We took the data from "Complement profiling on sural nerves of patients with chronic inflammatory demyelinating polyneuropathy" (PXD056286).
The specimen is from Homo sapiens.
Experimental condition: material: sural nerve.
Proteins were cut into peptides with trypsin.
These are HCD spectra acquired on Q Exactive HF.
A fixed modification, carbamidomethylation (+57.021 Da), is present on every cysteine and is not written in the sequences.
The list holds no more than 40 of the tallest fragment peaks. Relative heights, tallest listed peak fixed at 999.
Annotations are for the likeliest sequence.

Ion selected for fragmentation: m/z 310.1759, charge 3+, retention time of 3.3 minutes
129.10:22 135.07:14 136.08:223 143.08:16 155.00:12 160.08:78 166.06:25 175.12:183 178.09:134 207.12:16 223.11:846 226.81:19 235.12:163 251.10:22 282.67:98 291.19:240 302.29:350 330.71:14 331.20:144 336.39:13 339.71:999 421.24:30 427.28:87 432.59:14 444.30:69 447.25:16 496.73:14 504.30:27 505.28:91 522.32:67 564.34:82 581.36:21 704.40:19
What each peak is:
- Imm-Y, 136.08
- y1, 175.12
- PH-CO internal, 207.12
- a2, 223.11
- y5+++, 226.81
- PH internal, 235.12
- b2, 251.10
- y4-NH3++, 282.67
- y4++, 291.19
- y5-NH3++, 331.20
- y5++, 339.71
- y6++, 421.24
- y3-NH3, 427.28
- y3, 444.30
- y4-NH3, 564.34
- y4, 581.36
Best candidate: SYPHLRR
Assignment confidence: 0.99
PTMs: none
Chemical formula: C41H65N15O10
Calculated monoisotopic mass: 927.5039 Da
Error: +2.1 ppm
Share of listed intensity explained: 78%
Cleavages seen: 5 of 6
From protein: Annexin A6 (ANXA6, P08133)
Protein positions: 555-561
Taxon: Homo sapiens
Stretches of unproven order: L5-R6